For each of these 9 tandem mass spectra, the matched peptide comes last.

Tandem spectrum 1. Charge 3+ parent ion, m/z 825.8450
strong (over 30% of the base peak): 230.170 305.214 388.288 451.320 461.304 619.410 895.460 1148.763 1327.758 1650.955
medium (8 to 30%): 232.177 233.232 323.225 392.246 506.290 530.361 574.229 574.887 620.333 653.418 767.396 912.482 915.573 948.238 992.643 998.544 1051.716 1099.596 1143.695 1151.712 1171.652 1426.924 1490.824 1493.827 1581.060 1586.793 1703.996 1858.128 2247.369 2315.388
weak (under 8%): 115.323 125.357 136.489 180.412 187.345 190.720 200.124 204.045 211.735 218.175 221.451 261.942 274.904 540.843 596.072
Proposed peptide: [+304.2071]-SNNFQK[+304.2071]PK[+304.2071]PAK[+304.2071], 0.99
Chemical formula: C88[13C]28H191N21[15N]8O28
Share of listed intensity explained: 37%
Bond coverage: 9 of 10
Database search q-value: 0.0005
Observed mass: 2474.513 Da
Residues whose order the peaks leave open: P9-A10
Peaks accounted for:
* 451.320 = y1
* 619.410 = y3
* 1051.716 = y4
* 1148.763 = y5
* 574.887 = y5 2+
* 1581.060 = y6
* 392.246 = b1
* 506.290 = b2
* 620.333 = b3
* 767.396 = b4
* 895.460 = b5
* 1327.758 = b6
* 305.214 = cleaved tag

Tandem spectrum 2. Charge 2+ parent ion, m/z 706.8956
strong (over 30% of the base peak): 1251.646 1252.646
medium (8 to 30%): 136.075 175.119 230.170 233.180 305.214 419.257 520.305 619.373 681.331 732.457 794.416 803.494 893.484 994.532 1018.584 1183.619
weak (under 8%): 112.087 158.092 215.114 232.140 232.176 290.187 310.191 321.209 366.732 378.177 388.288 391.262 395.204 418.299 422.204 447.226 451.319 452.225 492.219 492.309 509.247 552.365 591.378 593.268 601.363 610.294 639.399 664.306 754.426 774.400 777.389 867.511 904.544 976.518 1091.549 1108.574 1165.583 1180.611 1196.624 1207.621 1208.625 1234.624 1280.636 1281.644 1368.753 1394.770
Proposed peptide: [+304.2071]-NTVIATGGYGR, 0.99
Chemical formula: C55[13C]7H102N16[15N]2O19
Share of listed intensity explained: 47%
Bond coverage: 10 of 10
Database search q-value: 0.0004
Observed mass: 1411.777 Da
Residues whose order the peaks leave open: none
Peaks accounted for:
* 175.119 = y1
* 232.140 = y2
* 395.204 = y3
* 452.225 = y4
* 509.247 = y5
* 610.294 = y6
* 681.331 = y7
* 794.416 = y8
* 893.484 = y9
* 994.532 = y10
* 419.257 = b1
* 520.305 = b2
* 619.373 = b3
* 732.457 = b4
* 803.494 = b5
* 904.544 = b6
* 1018.584 = b8
* 158.092 = y1-NH3
* 215.114 = y2-NH3
* 378.177 = y3-NH3
* 492.219 = y5-NH3
* 593.268 = y6-NH3
* 664.306 = y7-NH3
* 777.389 = y8-NH3
* 976.518 = y10-H2O
* 601.363 = b3-H2O
* 391.262 = a1
* 492.309 = a2
* 591.378 = a3
* 112.087 = imm(R-NH3)
* 136.075 = imm(Y)
* 305.214 = cleaved tag

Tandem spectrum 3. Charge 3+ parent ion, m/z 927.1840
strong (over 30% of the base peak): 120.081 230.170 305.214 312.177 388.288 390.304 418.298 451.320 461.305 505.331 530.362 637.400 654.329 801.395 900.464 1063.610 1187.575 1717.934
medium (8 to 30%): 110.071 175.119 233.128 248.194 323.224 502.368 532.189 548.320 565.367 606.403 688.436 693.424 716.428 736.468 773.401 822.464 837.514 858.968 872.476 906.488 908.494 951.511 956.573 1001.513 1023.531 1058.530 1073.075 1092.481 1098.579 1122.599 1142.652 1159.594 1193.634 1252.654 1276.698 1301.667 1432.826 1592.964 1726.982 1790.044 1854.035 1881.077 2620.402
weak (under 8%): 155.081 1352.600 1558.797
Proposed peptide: [+304.2071]-LSC[+45.9877]FVTGEPK[+304.2071]PETVWK[+304.2071], 0.90
Observed mass: 2778.530 Da
Peaks accounted for:
* 451.320 = y1
* 637.400 = y2
* 736.468 = y3
* 837.514 = y4
* 1063.610 = y6
* 1592.964 = y8
* 418.298 = b1
* 505.331 = b2
* 654.329 = b3
* 801.395 = b4
* 900.464 = b5
* 1001.513 = b6
* 1058.530 = b7
* 1187.575 = b8
* 858.968 = b10 2+
* 390.304 = a1
* 773.401 = a4
* 502.368 = int PK[+304.2071]-CO
* 530.362 = int PK[+304.2071]
* 716.428 = int GEPK[+304.2071]
* 956.573 = int PK[+304.2071]PETV
* 120.081 = imm(F)
* 305.214 = cleaved tag

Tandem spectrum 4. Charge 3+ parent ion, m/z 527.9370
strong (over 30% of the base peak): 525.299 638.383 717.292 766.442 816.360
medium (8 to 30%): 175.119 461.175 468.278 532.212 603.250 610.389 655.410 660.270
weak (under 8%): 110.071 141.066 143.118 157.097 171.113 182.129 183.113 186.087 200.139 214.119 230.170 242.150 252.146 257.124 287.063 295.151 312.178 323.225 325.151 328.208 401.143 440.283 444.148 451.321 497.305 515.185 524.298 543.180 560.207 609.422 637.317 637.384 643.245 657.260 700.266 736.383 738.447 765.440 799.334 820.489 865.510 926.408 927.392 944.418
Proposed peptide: [+304.2071]-YGLQVGGAAC[+45.9877]HR, 0.90
Observed mass: 1580.789 Da
Peaks accounted for:
* 175.119 = y1
* 312.178 = y2
* 461.175 = y3
* 532.212 = y4
* 603.250 = y5
* 660.270 = y6
* 717.292 = y7
* 816.360 = y8
* 944.418 = y9
* 468.278 = b1
* 525.299 = b2
* 638.383 = b3
* 766.442 = b4
* 865.510 = b5
* 295.151 = y2-NH3
* 444.148 = y3-NH3
* 515.185 = y4-NH3
* 643.245 = y6-NH3
* 700.266 = y7-NH3
* 799.334 = y8-NH3
* 927.392 = y9-NH3
* 440.283 = a1
* 497.305 = a2
* 610.389 = a3
* 738.447 = a4
* 143.118 = int GL-CO
* 157.097 = int VG
* 171.113 = int GL
* 186.087 = int GGA
* 214.119 = int VGG
* 242.150 = int LQ
* 257.124 = int GGAA
* 287.063 = int C[+45.9877]H
* 110.071 = imm(H)

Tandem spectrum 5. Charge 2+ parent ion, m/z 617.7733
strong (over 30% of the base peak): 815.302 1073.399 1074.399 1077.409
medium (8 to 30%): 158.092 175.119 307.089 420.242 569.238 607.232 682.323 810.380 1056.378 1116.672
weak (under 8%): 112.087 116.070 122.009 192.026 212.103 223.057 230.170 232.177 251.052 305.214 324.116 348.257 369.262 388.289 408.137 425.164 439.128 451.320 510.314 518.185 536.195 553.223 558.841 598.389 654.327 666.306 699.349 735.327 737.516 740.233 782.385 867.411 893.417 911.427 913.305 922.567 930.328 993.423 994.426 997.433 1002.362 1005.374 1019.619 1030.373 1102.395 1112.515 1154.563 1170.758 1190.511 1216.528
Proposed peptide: [+304.2071]-DC[+45.9877]LQTC[+45.9877]R, 0.90
Observed mass: 1233.532 Da
Peaks accounted for:
* 175.119 = y1
* 324.116 = y2
* 425.164 = y3
* 553.223 = y4
* 666.306 = y5
* 815.302 = y6
* 420.242 = b1
* 569.238 = b2
* 682.323 = b3
* 810.380 = b4
* 911.427 = b5
* 158.092 = y1-NH3
* 307.089 = y2-NH3
* 408.137 = y3-NH3
* 536.195 = y4-NH3
* 893.417 = b5-H2O
* 654.327 = a3
* 782.385 = a4
* 112.087 = imm(R-NH3)
* 305.214 = cleaved tag

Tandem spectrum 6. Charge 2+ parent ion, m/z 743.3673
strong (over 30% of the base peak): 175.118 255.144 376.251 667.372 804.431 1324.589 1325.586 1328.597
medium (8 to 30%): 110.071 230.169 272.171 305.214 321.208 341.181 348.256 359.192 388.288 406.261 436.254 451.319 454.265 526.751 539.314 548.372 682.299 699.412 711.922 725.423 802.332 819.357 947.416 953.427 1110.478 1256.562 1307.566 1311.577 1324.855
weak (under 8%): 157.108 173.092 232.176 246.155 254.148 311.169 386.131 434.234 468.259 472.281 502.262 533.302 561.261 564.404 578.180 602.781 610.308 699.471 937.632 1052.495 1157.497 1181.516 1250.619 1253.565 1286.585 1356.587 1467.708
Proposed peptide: [+304.2071]-AYQHC[+45.9877]VSTAR, 0.90
Observed mass: 1484.720 Da
Peaks accounted for:
* 175.118 = y1
* 246.155 = y2
* 434.234 = y4
* 533.302 = y5
* 682.299 = y6
* 819.357 = y7
* 947.416 = y8
* 1110.478 = y9
* 376.251 = b1
* 539.314 = b2
* 667.372 = b3
* 804.431 = b4
* 953.427 = b5
* 1052.495 = b6
* 526.751 = b6 2+
* 157.108 = y1-H2O
* 802.332 = y7-NH3
* 561.261 = b7-H2O 2+
* 348.256 = a1
* 359.192 = int VSTA
* 386.131 = int HC[+45.9877]V
* 578.180 = int YQHC[+45.9877]
* 110.071 = imm(H)
* 305.214 = cleaved tag

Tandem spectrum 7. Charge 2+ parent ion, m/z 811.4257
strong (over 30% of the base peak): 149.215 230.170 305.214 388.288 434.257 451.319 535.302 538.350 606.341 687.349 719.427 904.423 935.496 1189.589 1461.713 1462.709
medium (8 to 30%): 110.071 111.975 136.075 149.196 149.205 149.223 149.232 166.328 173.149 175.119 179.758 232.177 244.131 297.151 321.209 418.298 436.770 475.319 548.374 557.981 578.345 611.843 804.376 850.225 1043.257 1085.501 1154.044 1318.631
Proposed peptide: [+304.2071]-ETAITDC[+45.9877]SK[+304.2071], 0.90
Observed mass: 1620.837 Da
Peaks accounted for:
* 451.319 = y1
* 538.350 = y2
* 687.349 = y3
* 434.257 = b1
* 535.302 = b2
* 606.341 = b3
* 719.427 = b4
* 935.496 = b6
* 578.345 = a3
* 305.214 = cleaved tag

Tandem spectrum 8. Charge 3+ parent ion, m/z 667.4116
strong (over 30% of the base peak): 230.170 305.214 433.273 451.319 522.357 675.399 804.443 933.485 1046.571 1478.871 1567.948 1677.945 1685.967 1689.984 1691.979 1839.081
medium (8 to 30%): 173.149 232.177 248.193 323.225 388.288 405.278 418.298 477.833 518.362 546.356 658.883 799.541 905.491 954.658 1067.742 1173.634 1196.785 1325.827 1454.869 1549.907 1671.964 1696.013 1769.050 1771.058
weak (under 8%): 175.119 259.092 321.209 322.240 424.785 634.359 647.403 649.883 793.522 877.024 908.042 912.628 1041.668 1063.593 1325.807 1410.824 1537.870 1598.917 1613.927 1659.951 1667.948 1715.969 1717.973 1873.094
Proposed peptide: [+304.2071]-QLEEEIK[+304.2071]AK[+304.2071], 0.99
Chemical formula: C71[13C]21H157N15[15N]6O26
Share of listed intensity explained: 51%
Bond coverage: 8 of 8
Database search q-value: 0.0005
Observed mass: 1999.213 Da
Residues whose order the peaks leave open: none
Peaks accounted for:
* 451.319 = y1
* 522.357 = y2
* 954.658 = y3
* 477.833 = y3 2+
* 1067.742 = y4
* 1196.785 = y5
* 1325.827 = y6
* 1454.869 = y7
* 1567.948 = y8
* 433.273 = b1
* 546.356 = b2
* 675.399 = b3
* 804.443 = b4
* 933.485 = b5
* 1046.571 = b6
* 1478.871 = b7
* 1549.907 = b8
* 405.278 = a1
* 518.362 = a2
* 647.403 = a3
* 905.491 = a5
* 259.092 = int EE
* 305.214 = cleaved tag

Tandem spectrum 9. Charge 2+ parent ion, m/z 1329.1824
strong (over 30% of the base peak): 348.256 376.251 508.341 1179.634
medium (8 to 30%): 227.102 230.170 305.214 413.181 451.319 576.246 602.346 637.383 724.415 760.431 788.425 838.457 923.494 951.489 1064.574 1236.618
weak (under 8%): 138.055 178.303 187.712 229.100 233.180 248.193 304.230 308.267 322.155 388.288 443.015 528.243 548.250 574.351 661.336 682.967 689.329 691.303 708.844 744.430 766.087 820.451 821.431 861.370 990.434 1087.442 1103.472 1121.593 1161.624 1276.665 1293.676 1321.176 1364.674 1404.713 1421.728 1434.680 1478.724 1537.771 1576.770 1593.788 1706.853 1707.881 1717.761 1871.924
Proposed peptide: [+304.2071]-APEWYIGDQNPMLNSEGK[+304.2071], 0.99
Chemical formula: C106[13C]14H183N25[15N]4O36S
Share of listed intensity explained: 85%
Bond coverage: 14 of 17
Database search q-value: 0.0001
Observed mass: 2656.350 Da
Residues whose order the peaks leave open: P2-E3, P11-L13
Peaks accounted for:
* 451.319 = y1
* 508.341 = y2
* 637.383 = y3
* 724.415 = y4
* 838.457 = y5
* 1179.634 = y8
* 1293.676 = y9
* 1421.728 = y10
* 1593.788 = y12
* 1706.853 = y13
* 376.251 = b1
* 602.346 = b3
* 788.425 = b4
* 951.489 = b5
* 1064.574 = b6
* 1121.593 = b7
* 1236.618 = b8
* 1364.674 = b9
* 1478.724 = b10
* 820.451 = y5-H2O
* 821.431 = y5-NH3
* 1161.624 = y8-H2O
* 1404.713 = y10-NH3
* 1576.770 = y12-NH3
* 348.256 = a1
* 574.351 = a3
* 760.431 = a4
* 923.494 = a5
* 227.102 = int PE
* 229.100 = int PM
* 413.181 = int PEW
* 576.246 = int PEWY
* 689.329 = int PEWYI
* 305.214 = cleaved tag

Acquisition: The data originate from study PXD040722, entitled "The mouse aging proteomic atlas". The sample was sourced from Mus musculus. Proteins were subjected to digestion with trypsin. What were the spectra measured on? Orbitrap Fusion Lumos.